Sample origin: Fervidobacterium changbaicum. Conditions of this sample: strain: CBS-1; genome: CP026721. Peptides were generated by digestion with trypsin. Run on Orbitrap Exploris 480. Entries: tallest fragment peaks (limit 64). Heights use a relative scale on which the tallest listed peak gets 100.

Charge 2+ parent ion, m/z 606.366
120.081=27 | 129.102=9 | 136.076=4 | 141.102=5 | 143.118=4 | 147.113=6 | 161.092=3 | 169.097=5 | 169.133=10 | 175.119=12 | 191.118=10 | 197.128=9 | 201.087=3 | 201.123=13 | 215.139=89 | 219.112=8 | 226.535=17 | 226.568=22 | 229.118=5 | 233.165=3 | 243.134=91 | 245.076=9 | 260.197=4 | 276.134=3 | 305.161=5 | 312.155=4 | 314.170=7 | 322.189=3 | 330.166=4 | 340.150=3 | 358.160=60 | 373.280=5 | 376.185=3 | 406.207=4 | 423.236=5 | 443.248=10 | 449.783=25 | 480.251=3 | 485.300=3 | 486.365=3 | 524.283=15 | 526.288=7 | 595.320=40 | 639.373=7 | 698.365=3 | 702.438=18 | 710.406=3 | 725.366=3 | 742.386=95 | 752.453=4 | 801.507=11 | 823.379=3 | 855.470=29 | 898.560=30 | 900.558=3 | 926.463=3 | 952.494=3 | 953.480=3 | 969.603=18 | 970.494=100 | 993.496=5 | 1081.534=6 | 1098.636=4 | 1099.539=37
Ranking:
  LEAPVSELLLK (confident)
Mods: none; Elemental formula: C56H98N12O17; Calculated mass: 1210.7173 Da; Intensity explained: 37%; Bond coverage: 9 of 10; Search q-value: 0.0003; Protein: Alanine--tRNA ligase (alaS, A0AAE5XBR6); Species: Fervidobacterium changbaicum; Order not fixed by the main ion series: S6-E7
Identified fragments: 129.102: y1-H2O, 147.113: y1, 215.139: a2, 243.134: b2, 260.197: y2, 312.155: SEL-H2O internal, 314.170: b3, 330.166: SEL internal, 373.280: y3, 443.248: SELL internal, 449.783: y8^2, 485.300: y9^2, 486.365: y4, 526.288: PVSEL internal, 639.373: PVSELL internal, 702.438: y6, 801.507: y7, 898.560: y8, 969.603: y9, 1098.636: y10
Likely also present: IEDIFATTFR (2+, m/z 606.82): 175.119: y1, 322.189: y2, 358.160: b3, 423.236: y3, 524.283: y4, 595.320: y5, 742.386: y6, 855.470: y7, 970.494: y8, 1099.539: y9